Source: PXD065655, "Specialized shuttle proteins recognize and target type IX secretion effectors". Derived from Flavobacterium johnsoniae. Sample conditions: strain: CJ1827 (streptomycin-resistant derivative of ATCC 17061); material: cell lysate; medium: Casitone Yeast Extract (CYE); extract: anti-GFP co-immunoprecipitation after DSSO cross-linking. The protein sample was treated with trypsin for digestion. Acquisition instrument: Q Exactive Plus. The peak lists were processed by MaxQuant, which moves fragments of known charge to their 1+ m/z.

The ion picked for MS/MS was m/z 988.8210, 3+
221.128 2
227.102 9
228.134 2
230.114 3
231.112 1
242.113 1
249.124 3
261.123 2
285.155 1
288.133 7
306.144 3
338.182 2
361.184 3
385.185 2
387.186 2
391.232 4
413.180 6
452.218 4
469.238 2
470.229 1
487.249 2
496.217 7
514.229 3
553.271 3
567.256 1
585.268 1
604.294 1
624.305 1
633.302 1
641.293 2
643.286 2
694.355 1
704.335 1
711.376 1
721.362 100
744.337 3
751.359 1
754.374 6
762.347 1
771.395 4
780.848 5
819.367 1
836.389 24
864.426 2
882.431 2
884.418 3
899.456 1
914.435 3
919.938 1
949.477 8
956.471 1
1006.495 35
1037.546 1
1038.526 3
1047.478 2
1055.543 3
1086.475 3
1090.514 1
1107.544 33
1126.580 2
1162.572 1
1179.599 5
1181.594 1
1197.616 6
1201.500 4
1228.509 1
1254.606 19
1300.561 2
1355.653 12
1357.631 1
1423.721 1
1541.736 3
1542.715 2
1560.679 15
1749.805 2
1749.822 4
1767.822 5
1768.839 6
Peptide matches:
  GTTQVGNIQGVAAPEWTFTGLDPATNYR (prob. 99%)
Mods: none; Mass error: -0.1 ppm; Matched intensity: 84%; Cleavages seen: 19 of 27; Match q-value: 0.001; Source protein: SprB (sprB, A1E5U5); Location: 312-339; Observed mass: 2963.441 Da; Residues whose order the peaks leave open: G1-V5, G6-I8, P14-E15, Y27-R28
Labelled peaks: 221.128 int TF-CO, 227.102 int PE, 228.134 int QV, 230.114 int TQ, 231.112 int TF-H2O, 242.113 b3-H2O, 249.124 int TF, 285.155 int QVG, 288.133 int WT, 306.144 int FTG, 338.182 y2, 361.184 y6 2+, 387.186 int TGLD, 413.180 int PEW, 452.218 y3, 469.238 b5-H2O, 470.229 b5-NH3, 487.249 b5, 514.229 int PEWT, 553.271 y4, 624.305 y5, 641.293 b7-NH3, 704.335 y6-NH3, 721.362 y6, 754.374 b8-NH3, 762.347 int PEWTFT, 771.395 b8, 819.367 y7-NH3, 836.389 y7, 882.431 b9-NH3, 884.418 y15 2+, 899.456 b9, 919.938 y16 2+, 949.477 y8, 956.471 b10, 1006.495 y9, 1037.546 b11-H2O, 1038.526 b11-NH3, 1055.543 b11, 1090.514 y10-NH3, 1107.544 y10, 1126.580 b12, 1179.599 b13-H2O, 1197.616 b13, 1254.606 y11, 1355.653 y12, 1423.721 b15, 1541.736 y13, 1749.822 y15-H2O, 1767.822 y15, 1768.839 y15 iso1